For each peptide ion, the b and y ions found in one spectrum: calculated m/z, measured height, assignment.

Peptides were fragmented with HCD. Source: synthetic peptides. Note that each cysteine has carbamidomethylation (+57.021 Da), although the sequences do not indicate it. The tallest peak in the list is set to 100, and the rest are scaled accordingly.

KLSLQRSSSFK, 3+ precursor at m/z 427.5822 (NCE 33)
147.113 76 y(1)
242.186 6 b(2)
294.181 25 y(2)
381.213 9 y(3)
420.222 9 y(7) 2+
450.767 3 b(8) 2+
468.245 12 y(4)
476.764 23 y(8) 2+
494.283 5 b(9) 2+
520.280 100 y(9) 2+
555.277 8 y(5)
567.817 12 b(10) 2+
576.822 96 y(10) 2+
711.378 12 y(6)
839.437 23 y(7)
952.521 18 y(8)
987.558 5 b(9)
1039.553 26 y(9)

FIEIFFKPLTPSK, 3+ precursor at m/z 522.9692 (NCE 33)
147.113 29 y(1)
234.145 10 y(2)
261.160 80 b(2)
321.695 14 y(6) 2+
331.198 73 y(3)
385.742 10 y(7) 2+
390.202 35 b(3)
432.245 15 y(4)
459.276 7 y(8) 2+
532.811 33 y(9) 2+
642.382 100 y(6)
653.874 90 y(11) 2+
770.477 24 y(7)
917.545 24 y(8)
1064.614 28 y(9)

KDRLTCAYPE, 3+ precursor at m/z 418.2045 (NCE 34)
148.060 36 y(1)
244.129 1 b(2)
245.113 100 y(2)
257.161 1 b(4) 2+
307.685 2 b(5) 2+
387.700 23 b(6) 2+
400.230 6 b(3)
423.219 57 b(7) 2+
504.750 14 b(8) 2+
513.314 1 b(4)
614.362 3 b(5)
774.393 2 b(6)
845.430 16 b(7)
1008.493 1 b(8)

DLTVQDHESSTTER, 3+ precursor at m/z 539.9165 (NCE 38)
175.119 100 y(1)
229.118 35 b(2)
405.209 19 y(3)
473.715 49 y(8) 2+
506.257 21 y(4)
513.230 12 b(9) 2+
593.289 22 y(5)
595.258 21 y(10) 2+
644.792 19 y(11) 2+
680.321 82 y(6)
695.316 53 y(12) 2+
809.364 71 y(7)
946.422 47 y(8)
1061.449 36 y(9)
1189.508 21 y(10)

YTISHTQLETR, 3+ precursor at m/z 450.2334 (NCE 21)
175.119 1 y(1)
259.650 1 y(4) 2+
265.118 21 b(2)
276.167 6 y(2)
301.650 1 b(5) 2+
323.680 1 y(5) 2+
352.174 1 b(6) 2+
374.203 2 y(6) 2+
378.202 1 b(3)
405.209 4 y(3)
416.203 1 b(7) 2+
442.733 12 y(7) 2+
465.234 1 b(4)
472.745 1 b(8) 2+
486.249 26 y(8) 2+
518.293 6 y(4)
537.267 1 b(9) 2+
542.791 100 y(9) 2+
593.315 68 y(10) 2+
602.293 1 b(5)
646.352 3 y(5)
703.341 1 b(6)
747.400 4 y(6)
831.400 1 b(7)
884.458 1 y(7)
971.490 2 y(8)

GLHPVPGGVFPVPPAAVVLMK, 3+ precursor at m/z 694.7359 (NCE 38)
147.113 30 y(1)
171.113 12 b(2)
278.153 15 y(2)
308.172 42 b(3)
391.237 13 y(3)
405.224 19 b(4)
414.754 42 y(8) 2+
463.281 82 y(9) 2+
481.266 6 b(10) 2+
490.306 18 y(4)
504.293 56 b(5)
589.374 8 y(5)
601.346 23 b(6)
660.411 15 y(6)
715.389 37 b(8)
731.448 21 y(7)
814.457 82 b(9)
828.501 59 y(8)
925.554 100 y(9)
961.525 56 b(10)
1024.622 14 y(10)
1058.578 17 b(11)
1121.675 17 y(11)
1157.647 11 b(12)